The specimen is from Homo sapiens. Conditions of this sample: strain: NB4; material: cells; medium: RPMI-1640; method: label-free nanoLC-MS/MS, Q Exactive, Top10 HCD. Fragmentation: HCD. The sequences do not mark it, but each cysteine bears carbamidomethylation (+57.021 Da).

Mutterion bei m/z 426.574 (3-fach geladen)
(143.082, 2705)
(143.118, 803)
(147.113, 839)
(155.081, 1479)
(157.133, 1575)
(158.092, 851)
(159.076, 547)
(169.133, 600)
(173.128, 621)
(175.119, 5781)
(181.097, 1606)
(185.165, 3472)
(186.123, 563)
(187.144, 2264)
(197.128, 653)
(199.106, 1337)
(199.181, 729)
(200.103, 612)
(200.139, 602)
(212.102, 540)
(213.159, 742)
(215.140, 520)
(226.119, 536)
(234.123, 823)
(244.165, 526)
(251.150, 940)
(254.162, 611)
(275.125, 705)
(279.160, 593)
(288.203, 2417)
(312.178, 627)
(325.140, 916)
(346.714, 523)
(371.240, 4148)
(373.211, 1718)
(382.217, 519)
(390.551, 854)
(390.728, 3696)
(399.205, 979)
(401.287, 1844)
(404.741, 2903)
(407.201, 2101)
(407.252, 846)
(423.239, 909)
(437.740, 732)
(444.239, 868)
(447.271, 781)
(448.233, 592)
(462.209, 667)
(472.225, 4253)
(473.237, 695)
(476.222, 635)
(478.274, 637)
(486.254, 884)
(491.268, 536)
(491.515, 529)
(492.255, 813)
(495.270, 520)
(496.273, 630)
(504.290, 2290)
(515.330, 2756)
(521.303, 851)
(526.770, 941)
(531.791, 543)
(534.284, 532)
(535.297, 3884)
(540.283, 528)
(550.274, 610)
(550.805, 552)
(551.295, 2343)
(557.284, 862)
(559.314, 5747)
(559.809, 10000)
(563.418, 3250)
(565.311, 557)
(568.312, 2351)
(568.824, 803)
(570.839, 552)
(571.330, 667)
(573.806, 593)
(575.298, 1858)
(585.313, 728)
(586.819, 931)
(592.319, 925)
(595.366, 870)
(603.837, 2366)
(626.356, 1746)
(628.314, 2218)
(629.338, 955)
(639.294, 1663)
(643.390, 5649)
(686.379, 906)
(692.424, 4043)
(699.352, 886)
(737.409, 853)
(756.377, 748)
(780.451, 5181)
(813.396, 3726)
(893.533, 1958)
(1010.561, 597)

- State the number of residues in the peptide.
  Peptide length = 11 residues.

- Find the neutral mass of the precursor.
  1276.700 Da, where the mass equals 3 times (m/z − 1.00728).

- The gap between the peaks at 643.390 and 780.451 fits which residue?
  That is a gap of 137.061, so it matches histidine (H) (residue mass 137.059).

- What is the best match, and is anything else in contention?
  AAQNLHQNLIR - very strong, 99%

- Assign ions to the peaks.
  175.119 (y1+), 288.203 (y2+), 401.287 (y3+), 515.330 (y4+), 643.390 (y5+), 780.451 (y6+), 390.728 (y6++), 893.533 (y7+), 447.271 (y7++), 504.290 (y8++), 603.837 (y10++), 143.082 (b2+), 158.092 (y1-NH3+), 626.356 (y5-NH3+), 382.217 (y6-NH3++), 559.809 (y9-NH3++)

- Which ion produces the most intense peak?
  At m/z 559.809: y9-NH3++, corresponding to the last 9 residues (QNLHQNLIR), charge 2+ after loss of ammonia.

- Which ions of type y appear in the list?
  y1, y2, y3, y4, y5, y6, y7, y8 and y10.

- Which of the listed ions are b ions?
  b2.

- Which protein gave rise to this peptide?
  Integrin-linked kinase-associated serine/threonine phosphatase 2C (ILKAP, Q9H0C8), residues 163 to 173.